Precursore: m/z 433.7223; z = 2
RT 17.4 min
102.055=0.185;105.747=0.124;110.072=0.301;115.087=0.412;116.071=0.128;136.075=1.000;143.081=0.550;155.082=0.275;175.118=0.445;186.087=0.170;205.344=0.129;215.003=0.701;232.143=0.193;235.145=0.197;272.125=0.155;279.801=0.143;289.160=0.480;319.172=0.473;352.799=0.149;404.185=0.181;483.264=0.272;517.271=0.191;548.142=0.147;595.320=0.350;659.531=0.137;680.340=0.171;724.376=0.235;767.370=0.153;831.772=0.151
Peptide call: AAEYLSGR
Assignment confidence: 0.99
Other contenders: n/a
Elemental formula: C37H59N11O13
Monoisotopic mass: 865.4294 Da
Intensity explained: 52%
Backbone bonds with an ion: 5 of 7
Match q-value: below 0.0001
Ions assigned:
| m/z | ion |
|---|---|
| 102.055 | Imm-E |
| 115.087 | a2 |
| 136.075 | Imm-Y |
| 143.081 | b2 |
| 175.118 | y1 |
| 232.143 | y2 |
| 272.125 | b3 |
| 289.160 | y5-H2O^2 |
| 319.172 | y3 |
| 595.320 | y5 |

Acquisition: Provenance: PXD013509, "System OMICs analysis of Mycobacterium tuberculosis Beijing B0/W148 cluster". Sample species: Mycobacterium tuberculosis. Sample details: material: cells; medium: Middlebrook 7H9 with OADC; extract: whole-cell lysate, in-gel trypsin digest. Proteolysis was carried out with trypsin. The spectra were recorded on Q Exactive.